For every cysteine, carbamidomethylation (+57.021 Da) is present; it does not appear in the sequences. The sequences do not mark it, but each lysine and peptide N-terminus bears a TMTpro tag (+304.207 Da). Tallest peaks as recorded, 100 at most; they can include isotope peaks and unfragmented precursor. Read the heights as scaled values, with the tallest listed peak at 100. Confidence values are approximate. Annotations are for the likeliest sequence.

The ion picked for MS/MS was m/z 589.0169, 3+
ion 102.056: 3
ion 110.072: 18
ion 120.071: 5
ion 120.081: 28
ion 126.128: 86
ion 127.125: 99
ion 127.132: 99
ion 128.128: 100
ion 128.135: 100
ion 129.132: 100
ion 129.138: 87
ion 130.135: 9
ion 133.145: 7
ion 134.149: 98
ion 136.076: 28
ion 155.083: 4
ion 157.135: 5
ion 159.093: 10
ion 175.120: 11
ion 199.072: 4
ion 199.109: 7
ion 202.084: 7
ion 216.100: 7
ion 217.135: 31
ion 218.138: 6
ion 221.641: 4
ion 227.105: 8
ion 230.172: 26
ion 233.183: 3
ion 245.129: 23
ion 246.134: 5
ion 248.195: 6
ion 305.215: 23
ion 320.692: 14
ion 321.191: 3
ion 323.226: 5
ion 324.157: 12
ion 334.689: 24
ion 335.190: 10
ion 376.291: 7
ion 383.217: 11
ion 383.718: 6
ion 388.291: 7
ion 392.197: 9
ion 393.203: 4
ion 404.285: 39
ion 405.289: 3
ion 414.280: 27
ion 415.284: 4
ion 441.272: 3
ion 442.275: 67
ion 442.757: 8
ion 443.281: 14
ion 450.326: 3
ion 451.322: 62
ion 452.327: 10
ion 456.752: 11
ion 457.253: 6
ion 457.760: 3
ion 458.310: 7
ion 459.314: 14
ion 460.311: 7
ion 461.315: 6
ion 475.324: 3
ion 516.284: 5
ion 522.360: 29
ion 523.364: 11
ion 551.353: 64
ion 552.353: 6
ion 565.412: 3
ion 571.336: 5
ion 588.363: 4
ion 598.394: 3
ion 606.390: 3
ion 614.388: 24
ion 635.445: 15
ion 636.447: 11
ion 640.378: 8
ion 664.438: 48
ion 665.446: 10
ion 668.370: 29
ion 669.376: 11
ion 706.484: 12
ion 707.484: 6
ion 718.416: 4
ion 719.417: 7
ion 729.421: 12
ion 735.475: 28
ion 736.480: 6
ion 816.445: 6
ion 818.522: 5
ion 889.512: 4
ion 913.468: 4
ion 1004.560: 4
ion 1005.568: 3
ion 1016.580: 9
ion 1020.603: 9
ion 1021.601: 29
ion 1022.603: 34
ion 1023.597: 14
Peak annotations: 129.132 -> reporter ion | 128.128 -> reporter ion | 128.135 -> reporter ion | 127.132 -> reporter ion | 127.125 -> reporter ion | 134.149 -> reporter ion | 129.138 -> reporter ion | 126.128 -> reporter ion | 442.275 -> b1 | 451.322 -> y1 | 668.370 -> b3 | 522.360 -> y2 | 120.081 -> immonium F | 414.280 -> a1 | 334.689 -> b3++ | 305.215 -> whole tag | 110.072 -> immonium H | 635.445 -> y3 | 443.281 -> b1 iso1 | 324.157 -> int(PEP) | 706.484 -> y4 | 523.364 -> y2 iso1 | 669.376 -> b3 iso1 | 383.217 -> b4++ | 456.752 -> b5++ | 636.447 -> y3 iso1 | 335.190 -> b3++ iso1 | 452.327 -> y1 iso1 | 392.197 -> int(PFF) | 130.135 -> reporter ion | 640.378 -> a3 | 133.145 -> reporter ion | 383.718 -> b4++ iso1 | 707.484 -> y4 iso1 | 457.253 -> b5++ iso1 | 221.641 -> b1++ | 415.284 -> a1 iso1 | 393.203 -> int(PFF) iso1 | 102.056 -> immonium E
What it could be:
#1 HPEPFFALAK, 99%
PTMs: only the fixed ones | Molecular formula: C73[13C]14H131N15[15N]4O19 | Precursor mass error: +3.9 ppm | Bonds covered: 8 of 9 | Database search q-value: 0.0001 | Protein's organism: Mus musculus

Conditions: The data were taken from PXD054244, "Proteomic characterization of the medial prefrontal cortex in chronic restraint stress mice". The biological material was derived from Mus musculus. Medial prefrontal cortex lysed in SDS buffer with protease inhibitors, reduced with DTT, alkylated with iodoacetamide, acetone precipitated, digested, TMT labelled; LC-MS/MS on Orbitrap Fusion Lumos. The sample: material: medial prefrontal cortex. Proteins were digested with trypsin. These spectra were measured on Orbitrap Fusion Lumos.